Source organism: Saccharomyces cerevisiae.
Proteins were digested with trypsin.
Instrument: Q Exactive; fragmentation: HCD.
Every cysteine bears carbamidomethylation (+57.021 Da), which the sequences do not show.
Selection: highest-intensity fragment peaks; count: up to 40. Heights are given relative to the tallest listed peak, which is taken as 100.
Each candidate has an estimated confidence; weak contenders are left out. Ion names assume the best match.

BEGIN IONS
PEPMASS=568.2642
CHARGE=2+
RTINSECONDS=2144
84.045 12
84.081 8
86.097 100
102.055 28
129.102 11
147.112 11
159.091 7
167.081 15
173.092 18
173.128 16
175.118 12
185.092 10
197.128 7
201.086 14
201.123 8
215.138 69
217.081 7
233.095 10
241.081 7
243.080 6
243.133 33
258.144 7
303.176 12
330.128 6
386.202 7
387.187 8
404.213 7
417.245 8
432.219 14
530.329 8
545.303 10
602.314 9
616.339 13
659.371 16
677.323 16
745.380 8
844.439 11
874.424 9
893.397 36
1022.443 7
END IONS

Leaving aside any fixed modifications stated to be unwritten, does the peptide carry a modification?
No.

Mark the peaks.
147.112	y1
404.213	y3
677.323	y5
893.397	y7
1022.443	y8
243.133	b2
129.102	y1-H2O
258.144	y2-H2O
386.202	y3-H2O
387.187	y3-NH3
215.138	a2
217.081	internal ES
84.045	immonium E-H2O
84.081	immonium K-NH3
86.097	immonium L/I
102.055	immonium E
159.091	immonium W

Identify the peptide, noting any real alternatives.
* LESESWQEK - high